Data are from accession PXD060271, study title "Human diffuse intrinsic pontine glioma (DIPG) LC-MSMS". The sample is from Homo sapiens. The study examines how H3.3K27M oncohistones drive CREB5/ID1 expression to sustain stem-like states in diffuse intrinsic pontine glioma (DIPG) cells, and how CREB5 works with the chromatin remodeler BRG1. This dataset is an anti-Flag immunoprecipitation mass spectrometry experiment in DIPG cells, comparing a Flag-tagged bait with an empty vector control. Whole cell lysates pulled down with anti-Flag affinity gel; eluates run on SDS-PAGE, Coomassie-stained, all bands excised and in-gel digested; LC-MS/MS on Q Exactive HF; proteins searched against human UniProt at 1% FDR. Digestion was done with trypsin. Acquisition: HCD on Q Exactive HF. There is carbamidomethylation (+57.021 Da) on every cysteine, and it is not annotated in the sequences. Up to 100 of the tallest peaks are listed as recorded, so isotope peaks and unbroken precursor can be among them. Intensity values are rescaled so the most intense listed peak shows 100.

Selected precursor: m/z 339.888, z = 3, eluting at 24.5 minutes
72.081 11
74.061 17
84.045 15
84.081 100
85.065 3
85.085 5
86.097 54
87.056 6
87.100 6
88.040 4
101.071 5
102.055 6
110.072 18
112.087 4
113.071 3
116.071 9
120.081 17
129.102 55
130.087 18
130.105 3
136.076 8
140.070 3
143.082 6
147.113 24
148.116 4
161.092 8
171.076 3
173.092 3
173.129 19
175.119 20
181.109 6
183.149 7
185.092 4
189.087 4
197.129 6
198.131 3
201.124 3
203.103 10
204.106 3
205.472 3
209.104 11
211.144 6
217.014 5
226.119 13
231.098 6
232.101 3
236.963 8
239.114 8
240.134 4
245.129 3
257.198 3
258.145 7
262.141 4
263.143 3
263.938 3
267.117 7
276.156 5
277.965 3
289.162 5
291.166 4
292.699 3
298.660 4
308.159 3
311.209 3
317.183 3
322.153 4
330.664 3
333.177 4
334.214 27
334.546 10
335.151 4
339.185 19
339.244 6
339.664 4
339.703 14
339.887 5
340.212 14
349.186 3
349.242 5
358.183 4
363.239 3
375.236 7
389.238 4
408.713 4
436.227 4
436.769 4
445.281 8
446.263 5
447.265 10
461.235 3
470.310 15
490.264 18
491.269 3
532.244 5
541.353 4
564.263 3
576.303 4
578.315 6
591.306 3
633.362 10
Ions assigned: 147.11 is y1+ | 74.06 is y1++ | 276.16 is y2+ | 389.24 is y3+ | 633.36 is y5+ | 317.18 is y5++ | 445.28 is y7++ | 257.20 is b2+ | 129.10 is b2++ | 130.09 is y1-NH3+ | 258.15 is y2-H2O+ | 436.77 is y7-NH3++ | 363.24 is b6-NH3++ | 334.21 is p-NH3+++ | 339.89 is p+++ | 84.05 is immonium E-H2O | 84.08 is immonium K-NH3 | 86.10 is immonium L/I | 102.06 is immonium E | 120.08 is immonium F | 85.09 is immonium K-NH3 isotope | 87.10 is immonium L/I isotope | 148.12 is y1+ isotope | 334.55 is p-NH3+++ isotope
Shortlist:
- KKKPFIEK (99%)
Formula: C49H84N12O11 | Monoisotopic mass: 1016.6383 Da | Share of listed intensity explained: 47% | Source protein: Protein LTV1 homolog (LTV1, Q96GA3) | Measured neutral mass: 1016.642 Da | Order not fixed by the main ion series: P4-F5